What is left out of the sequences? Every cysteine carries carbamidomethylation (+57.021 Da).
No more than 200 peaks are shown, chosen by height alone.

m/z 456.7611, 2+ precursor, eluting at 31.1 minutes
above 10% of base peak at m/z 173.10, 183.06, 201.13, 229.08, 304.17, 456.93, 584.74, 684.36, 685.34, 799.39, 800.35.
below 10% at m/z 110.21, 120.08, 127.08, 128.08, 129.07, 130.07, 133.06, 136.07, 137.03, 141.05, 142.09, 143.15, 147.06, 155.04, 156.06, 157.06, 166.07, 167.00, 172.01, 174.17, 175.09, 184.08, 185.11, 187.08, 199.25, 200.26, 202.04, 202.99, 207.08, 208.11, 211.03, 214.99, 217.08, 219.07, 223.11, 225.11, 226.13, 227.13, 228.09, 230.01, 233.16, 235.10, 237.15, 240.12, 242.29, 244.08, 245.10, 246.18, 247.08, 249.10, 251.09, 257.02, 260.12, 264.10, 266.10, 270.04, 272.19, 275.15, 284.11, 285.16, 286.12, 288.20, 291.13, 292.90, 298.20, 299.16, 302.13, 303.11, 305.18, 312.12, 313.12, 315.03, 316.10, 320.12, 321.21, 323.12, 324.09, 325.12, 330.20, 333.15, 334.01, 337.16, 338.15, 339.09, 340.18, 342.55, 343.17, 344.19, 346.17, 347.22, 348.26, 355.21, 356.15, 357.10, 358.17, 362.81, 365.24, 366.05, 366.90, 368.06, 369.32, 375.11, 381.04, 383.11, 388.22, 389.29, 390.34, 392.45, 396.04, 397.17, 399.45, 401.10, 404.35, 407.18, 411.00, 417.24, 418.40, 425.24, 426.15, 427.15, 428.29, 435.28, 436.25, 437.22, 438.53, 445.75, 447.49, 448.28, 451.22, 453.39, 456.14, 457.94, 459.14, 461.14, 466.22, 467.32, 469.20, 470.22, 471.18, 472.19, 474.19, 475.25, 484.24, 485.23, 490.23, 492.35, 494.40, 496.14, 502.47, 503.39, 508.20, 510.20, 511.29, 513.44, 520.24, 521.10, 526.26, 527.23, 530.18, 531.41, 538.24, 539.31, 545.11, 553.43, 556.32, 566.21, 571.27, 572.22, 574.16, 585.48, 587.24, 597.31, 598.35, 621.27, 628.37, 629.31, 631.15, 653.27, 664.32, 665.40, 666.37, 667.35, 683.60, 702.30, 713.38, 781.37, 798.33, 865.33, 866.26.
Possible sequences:
- DISLHSLK	almost certain, 99%
Mods: none | Molecular formula: C40H69N11O13 | Theoretical neutral mass: 911.5076 Da | Mass error: +0.0 ppm | Bond coverage: 6 of 7 | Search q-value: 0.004 | Protein match: Nucleolar protein NET1 (NET1, P47035) | Position in protein: 742-749 | Organism: Saccharomyces cerevisiae | Observed mass: 911.508 Da
Ions assigned: 147.06 y1, 260.12 y2, 347.22 y3, 484.24 y4, 597.31 y5, 684.36 y6, 342.55 y6++, 229.08 b2, 316.10 b3, 466.22 y4-H2O, 666.37 y6-H2O, 298.20 b3-H2O, 201.13 a2, 485.23 y4 iso1, 598.35 y5 iso1, 685.34 y6 iso1

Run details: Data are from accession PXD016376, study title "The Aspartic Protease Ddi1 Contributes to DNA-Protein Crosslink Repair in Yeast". Sample organism: Saccharomyces cerevisiae. Recorded for this sample: material: chromatin fraction. Proteolysis was carried out with trypsin. MS2 spectra: HCD, acquired on Orbitrap Fusion. Low-resolution MS/MS; allow 0.5 m/z on fragment masses.